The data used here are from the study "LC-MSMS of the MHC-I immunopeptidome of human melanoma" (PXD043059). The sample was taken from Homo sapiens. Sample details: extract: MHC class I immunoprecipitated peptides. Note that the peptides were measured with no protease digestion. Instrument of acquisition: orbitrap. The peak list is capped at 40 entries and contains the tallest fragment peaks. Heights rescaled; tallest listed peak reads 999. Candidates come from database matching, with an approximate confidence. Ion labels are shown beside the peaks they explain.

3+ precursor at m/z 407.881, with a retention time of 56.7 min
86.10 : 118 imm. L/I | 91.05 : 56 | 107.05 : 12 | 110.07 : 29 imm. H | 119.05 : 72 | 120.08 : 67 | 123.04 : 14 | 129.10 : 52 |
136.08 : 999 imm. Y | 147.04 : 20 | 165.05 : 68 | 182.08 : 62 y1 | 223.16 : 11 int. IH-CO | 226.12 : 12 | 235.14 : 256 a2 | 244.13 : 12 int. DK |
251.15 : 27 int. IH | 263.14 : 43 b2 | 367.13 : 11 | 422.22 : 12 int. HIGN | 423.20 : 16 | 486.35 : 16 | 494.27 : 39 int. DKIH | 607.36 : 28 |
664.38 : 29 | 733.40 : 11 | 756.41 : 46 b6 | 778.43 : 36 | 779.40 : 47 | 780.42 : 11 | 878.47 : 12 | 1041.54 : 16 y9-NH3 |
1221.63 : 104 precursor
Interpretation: YVDKIHIGNY (prob. 0.90)
PTMs: none | Formula: C57H84N14O16 | Explained intensity: 75% | Cleavages seen: 3 of 9 | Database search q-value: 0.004 | Protein match: Histone acetyltransferase KAT8 (KAT8, Q9H7Z6)